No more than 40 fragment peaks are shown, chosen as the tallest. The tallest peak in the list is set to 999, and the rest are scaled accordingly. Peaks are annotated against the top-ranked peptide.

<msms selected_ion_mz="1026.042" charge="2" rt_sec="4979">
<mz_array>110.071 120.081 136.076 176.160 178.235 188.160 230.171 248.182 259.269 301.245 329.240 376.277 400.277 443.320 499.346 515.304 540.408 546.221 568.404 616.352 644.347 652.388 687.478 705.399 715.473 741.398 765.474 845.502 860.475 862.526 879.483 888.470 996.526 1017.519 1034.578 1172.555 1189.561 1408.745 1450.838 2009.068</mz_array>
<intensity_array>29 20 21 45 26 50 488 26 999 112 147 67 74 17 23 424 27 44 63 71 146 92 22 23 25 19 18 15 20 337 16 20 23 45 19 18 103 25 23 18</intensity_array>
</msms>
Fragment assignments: y3 +K[+229.1629]FE (652.388) | y4 +L (765.474) | y5 +P (862.526) | y7 +GD (1034.578) | b1 +[+229.1629]-V (329.240) | b2 +A (400.277) | b3 +D (515.304) | b4 +E (644.347) | b5 +P (741.398) | b6 +F (888.470) | b7 +E (1017.519) | b9 +GD (1189.561) | y5-NH3 (845.502) | a1 (301.245) | a4 (616.352) | a6 (860.475) | int. PFEGD (546.221) | int. PLK[+229.1629] (568.404) | int. PLK[+229.1629]F (715.473) | imm(F) (120.081) | tag ion (230.171)
Match: [+229.1629]-VADEPFEGDPLK[+229.1629]FE (near certain)
Modified residues: a TMT 6/10/11-plex tag on the N-terminus and a TMT 6/10/11-plex tag on K12; Calculated mass: 2050.0665 Da; Share of listed intensity explained: 61%; Bond coverage: 10 of 13; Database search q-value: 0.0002; Protein: Ferredoxin (fer, P50727); Residues: 69-82; Residues the ladder does not order: G8-D9, K12-E14

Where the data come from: Sample organism: Bacillus subtilis PY79. The protease here was trypsin. The instrument used was Orbitrap Fusion.